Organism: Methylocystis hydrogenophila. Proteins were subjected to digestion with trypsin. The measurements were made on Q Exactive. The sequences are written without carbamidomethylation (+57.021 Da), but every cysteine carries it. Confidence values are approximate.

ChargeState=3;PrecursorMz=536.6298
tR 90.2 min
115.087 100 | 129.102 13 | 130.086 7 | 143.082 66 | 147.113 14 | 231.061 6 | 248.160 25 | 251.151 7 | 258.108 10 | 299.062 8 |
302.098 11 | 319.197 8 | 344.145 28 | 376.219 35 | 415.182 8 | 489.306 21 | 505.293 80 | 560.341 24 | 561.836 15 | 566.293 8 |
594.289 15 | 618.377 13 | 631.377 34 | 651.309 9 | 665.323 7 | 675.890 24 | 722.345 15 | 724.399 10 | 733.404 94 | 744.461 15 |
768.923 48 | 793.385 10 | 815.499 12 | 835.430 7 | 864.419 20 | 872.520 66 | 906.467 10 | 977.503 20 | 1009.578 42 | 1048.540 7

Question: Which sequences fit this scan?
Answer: AADDLLHGAIAALGATK
Assignment confidence: 99%
Close rivals: none found

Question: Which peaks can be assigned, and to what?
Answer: y1 +K at 147.11, y2 +T at 248.16, y3 +A at 319.20, y4 +G at 376.22, y5 +L at 489.31, y6 +A at 560.34, y7 +A at 631.38, y8 +I at 744.46, y9 +A at 815.50, y10 +G at 872.52, y11 +H at 1009.58, y11++ at 505.29, y12++ +L at 561.84, y13++ +L at 618.38, y14++ +D at 675.89, y15++ +D at 733.40, y16++ +A at 768.92, b2 +AA at 143.08, b3 +D at 258.11, b8 at 793.39, b9 +A at 864.42, b10 +I at 977.50, b11 +A at 1048.54, y1-H2O at 129.10, y1-NH3 at 130.09, y15-H2O++ at 724.40, a2 at 115.09, internal DD at 231.06, internal LH at 251.15, internal ADD at 302.10, internal DDL at 344.15, internal ADDL at 415.18